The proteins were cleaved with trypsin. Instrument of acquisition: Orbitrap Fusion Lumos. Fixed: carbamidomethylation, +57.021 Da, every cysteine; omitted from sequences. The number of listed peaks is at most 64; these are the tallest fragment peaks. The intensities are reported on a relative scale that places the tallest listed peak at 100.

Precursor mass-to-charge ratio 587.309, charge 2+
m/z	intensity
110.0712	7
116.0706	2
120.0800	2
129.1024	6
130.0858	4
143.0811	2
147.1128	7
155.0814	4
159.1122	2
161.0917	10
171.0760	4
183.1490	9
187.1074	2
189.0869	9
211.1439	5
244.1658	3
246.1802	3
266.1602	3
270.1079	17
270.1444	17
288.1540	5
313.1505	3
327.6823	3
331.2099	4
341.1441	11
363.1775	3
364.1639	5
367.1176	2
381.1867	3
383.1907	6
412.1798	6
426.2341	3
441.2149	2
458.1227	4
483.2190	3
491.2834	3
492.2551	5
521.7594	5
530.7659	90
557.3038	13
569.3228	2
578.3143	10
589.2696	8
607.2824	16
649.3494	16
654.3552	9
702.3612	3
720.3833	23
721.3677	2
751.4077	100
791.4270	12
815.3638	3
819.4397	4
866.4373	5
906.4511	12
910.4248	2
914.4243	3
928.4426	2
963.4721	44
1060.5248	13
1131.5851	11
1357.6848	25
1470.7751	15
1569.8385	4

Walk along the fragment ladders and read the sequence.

Charge 2+ and m/z 587.309 put the neutral mass of the precursor at 1172.603 Da.

y ladder (C-terminus first), start = water + proton (19.018):
y1 147.1128: +128.0950 = K
y2 246.1802: +99.0674 = V
y ion 491.2834: +245.1032 = a gap consistent with M + N
y ion 578.3143: +87.0309 = S
y ion 649.3494: +71.0351 = A
y ion 720.3833: +71.0339 = A
y ion 791.4270: +71.0437 = A
y ion 906.4511: +115.0241 = D
y ion 963.4721: +57.0210 = G
y ion 1060.5248: +97.0527 = P
MH+ exceeds the last y ion by 113.09, corresponding to L/I

The b ladder begins at 1.007 (a proton) and is read from the N-terminus:
b2 211.1439: +210.1366 = a gap consistent with L/I + P
b4 383.1907: +172.0468 = a gap consistent with D + G
b ion 928.4426: +545.2519 = a gap of unknown composition
Beyond the last b ion, up to the whole peptide (MH+, less water): 227.16 = a gap consistent with A + R, or K + V

The steps fix LPGDAAAS[245.1032 Da]VK, where a mass stands for residues that they leave open. I and L are not distinguished.

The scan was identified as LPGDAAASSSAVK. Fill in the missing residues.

SSA weighs 245.101, for the gap of 245.1032.
The peptide's calculated mass is 1172.604 Da.

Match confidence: 99%
Assigned peaks:
147.1128  y1
246.1802  y2
491.2834  y5
578.3143  y6
649.3494  y7
720.3833  y8
791.4270  y9
906.4511  y10
963.4721  y11
1060.5248  y12
530.7659  y12++
211.1439  b2
383.1907  b4
928.4426  b11
129.1024  y1-H2O
130.0858  y1-NH3
521.7594  y12-H2O++
910.4248  b11-H2O
183.1490  a2
143.0811  int. AA
155.0814  int. PG
270.1079  int. PGD
341.1441  int. PGDA
412.1798  int. PGDAA
483.2190  int. PGDAAA